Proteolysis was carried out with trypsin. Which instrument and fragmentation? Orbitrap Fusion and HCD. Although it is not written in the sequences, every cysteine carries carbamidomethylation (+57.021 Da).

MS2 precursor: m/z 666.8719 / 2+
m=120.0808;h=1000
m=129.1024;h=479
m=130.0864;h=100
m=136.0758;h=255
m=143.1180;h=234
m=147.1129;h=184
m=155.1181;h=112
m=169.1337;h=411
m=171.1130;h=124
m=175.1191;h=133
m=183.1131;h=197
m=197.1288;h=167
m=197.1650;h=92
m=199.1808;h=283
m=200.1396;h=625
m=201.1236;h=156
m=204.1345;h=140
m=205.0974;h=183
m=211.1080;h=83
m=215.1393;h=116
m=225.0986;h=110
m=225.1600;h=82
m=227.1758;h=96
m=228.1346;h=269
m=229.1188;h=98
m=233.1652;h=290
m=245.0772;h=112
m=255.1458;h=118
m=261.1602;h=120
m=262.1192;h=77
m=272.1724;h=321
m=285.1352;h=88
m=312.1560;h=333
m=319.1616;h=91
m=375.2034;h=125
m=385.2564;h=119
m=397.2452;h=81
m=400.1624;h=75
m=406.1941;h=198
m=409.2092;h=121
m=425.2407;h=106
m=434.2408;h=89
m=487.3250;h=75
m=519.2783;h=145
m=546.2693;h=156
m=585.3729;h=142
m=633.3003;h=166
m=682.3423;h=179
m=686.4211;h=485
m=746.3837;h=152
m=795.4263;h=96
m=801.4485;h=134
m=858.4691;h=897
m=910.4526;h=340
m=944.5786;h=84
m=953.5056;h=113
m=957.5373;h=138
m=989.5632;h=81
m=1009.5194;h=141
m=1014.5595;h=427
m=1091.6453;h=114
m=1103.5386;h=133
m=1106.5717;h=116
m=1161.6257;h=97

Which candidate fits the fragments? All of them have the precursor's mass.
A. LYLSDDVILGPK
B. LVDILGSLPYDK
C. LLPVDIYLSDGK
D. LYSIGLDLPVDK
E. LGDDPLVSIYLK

It's C: LLPVDIYLSDGK. b and y ions that find a matching peak: 1 for A, 1 for B, 11 for C, 1 for D and 2 for E.

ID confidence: 0.99
Fragment assignments:
129.1024	y1-H2O
130.0864	y1-NH3
136.0758	immonium Y
147.1129	y1
199.1808	a2
204.1345	y2
227.1758	b2
319.1616	y3
406.1941	y4
519.2783	y5
682.3423	y6
795.4263	y7
910.4526	y8
1009.5194	y9
1106.5717	y10
Probably co-isolated: GLFGVGDTSIIPR/2 at m/z 666.37, with b2 171.1130, y1 175.1191, y2 272.1724, b4 375.2034, y3 385.2564, y5 585.3729, y6 686.4211, y7 801.4485, y8 858.4691, y9 957.5373, y10 1014.5595, y11 1161.6257